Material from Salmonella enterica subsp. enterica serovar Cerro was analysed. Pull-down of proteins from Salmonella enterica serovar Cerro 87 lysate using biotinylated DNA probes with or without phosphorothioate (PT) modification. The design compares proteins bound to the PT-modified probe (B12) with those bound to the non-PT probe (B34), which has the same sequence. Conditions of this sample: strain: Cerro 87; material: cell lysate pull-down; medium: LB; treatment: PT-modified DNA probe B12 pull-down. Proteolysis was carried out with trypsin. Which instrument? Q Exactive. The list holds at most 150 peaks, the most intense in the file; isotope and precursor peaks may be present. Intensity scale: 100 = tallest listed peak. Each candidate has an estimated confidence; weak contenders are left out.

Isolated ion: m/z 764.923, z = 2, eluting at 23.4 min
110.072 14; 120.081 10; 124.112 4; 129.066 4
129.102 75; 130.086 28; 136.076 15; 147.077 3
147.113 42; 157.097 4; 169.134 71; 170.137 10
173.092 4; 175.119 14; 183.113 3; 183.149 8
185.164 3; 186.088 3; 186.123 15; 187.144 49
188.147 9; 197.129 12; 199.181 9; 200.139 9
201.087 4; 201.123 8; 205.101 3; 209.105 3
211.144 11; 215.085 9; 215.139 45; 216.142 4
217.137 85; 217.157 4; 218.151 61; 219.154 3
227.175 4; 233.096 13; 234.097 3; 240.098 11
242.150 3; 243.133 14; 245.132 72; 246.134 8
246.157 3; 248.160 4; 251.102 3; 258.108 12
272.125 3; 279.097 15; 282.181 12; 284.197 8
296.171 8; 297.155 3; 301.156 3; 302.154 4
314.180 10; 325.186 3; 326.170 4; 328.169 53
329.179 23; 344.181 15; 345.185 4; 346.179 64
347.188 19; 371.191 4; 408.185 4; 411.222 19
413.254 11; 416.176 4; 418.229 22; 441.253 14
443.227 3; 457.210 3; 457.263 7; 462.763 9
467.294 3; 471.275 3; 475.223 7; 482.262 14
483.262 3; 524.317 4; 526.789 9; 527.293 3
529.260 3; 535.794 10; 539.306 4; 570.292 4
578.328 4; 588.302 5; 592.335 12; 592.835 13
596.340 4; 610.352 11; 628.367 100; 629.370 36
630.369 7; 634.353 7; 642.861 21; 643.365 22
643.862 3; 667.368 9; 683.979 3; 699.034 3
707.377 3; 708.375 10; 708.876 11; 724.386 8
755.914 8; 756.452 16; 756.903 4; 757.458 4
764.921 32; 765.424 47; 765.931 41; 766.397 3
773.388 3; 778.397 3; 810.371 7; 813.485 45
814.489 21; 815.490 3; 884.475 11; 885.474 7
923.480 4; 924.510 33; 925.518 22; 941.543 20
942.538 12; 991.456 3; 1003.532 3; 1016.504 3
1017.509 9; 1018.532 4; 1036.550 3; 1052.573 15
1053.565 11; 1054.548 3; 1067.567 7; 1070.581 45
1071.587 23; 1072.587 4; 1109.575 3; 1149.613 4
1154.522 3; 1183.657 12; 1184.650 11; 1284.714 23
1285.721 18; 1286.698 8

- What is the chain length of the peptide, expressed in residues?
  Residues: 14.

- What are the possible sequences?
  1. LMTLEQGKPLAEAK, probability 0.99

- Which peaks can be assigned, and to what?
  129.10 [y1-H2O]; 130.09 [y1-NH3]; 147.11 [y1]; 173.09 [int(AE-CO)]; 183.15 [int(PL-CO)]; 186.09 [int(QG)]; 186.12 [int(GK)]; 187.14 [int(TL-CO)]; 188.15 [int(TL-CO) isotope]; 197.13 [int(TL-H2O)]; 200.14 [y2-H2O]; 201.09 [int(AE)]; 201.12 [y2-NH3]; 205.10 [int(MT-CO)]; 211.14 [int(PL)]; 215.09 [int(MT-H2O)]; 215.14 [int(TL)]; 216.14 [int(TL) isotope]; 217.14 [a2]; 218.15 [y2]; 219.15 [y2 isotope]; 233.10 [int(MT)]; 234.10 [int(MT) isotope]; 240.10 [int(EQ-H2O)]; 243.13 [int(LE)]; 245.13 [b2]; 246.13 [b2 isotope]; 258.11 [int(EQ)]; 272.13 [int(AEA)]; 282.18 [int(PLA)]; 314.18 [int(QGK)]; 326.17 [int(TLE-H2O)]; 328.17 [b3-H2O]; 329.18 [y3-H2O]; 344.18 [int(TLE)]; 345.19 [int(TLE) isotope]; 346.18 [b3]; 347.19 [y3]; 371.19 [int(LEQ)]; 411.22 [int(PLAE)]; 418.23 [y4]; 441.25 [b4-H2O]; 443.23 [int(EQGK)]; 462.76 [y9-NH3²⁺]; 471.28 [y9²⁺]; 475.22 [int(MTLE)]; 482.26 [int(PLAEA)]; 483.26 [int(PLAEA) isotope]; 526.79 [y10-H2O²⁺]; 527.29 [y10-H2O²⁺ isotope]; 535.79 [y10²⁺]; 570.29 [b5-H2O]; 588.30 [b5]; 592.34 [y11²⁺]; 592.84 [y11²⁺ isotope]; 610.35 [y6-H2O]; 628.37 [y6]; 629.37 [y6 isotope]; 630.37 [y6 2nd isotope]; 634.35 [y12-NH3²⁺]; 642.86 [y12²⁺]; 643.37 [y12²⁺ isotope]; 643.86 [y12²⁺ 2nd isotope]; 708.38 [y13²⁺]; 708.88 [y13²⁺ isotope]; 755.91 [precursor-H2O²⁺]; 756.45 [y7]; 757.46 [y7 isotope]; 764.92 [precursor²⁺]; 765.42 [precursor²⁺ isotope]; 765.93 [precursor²⁺ 2nd isotope]; 773.39 [b7]; 813.49 [y8]; 814.49 [y8 isotope]; 815.49 [y8 2nd isotope]; 924.51 [y9-NH3]; 925.52 [y9-NH3 isotope]; 941.54 [y9]; 942.54 [y9 isotope]; 1052.57 [y10-H2O]; 1070.58 [y10]; 1071.59 [y10 isotope]; 1072.59 [y10 2nd isotope]; 1183.66 [y11]; 1184.65 [y11 isotope]; 1284.71 [y12]; 1285.72 [y12 isotope]

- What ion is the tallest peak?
  m/z 628.367 is identified as y6, representing the last 6 residues (PLAEAK), charge 1+.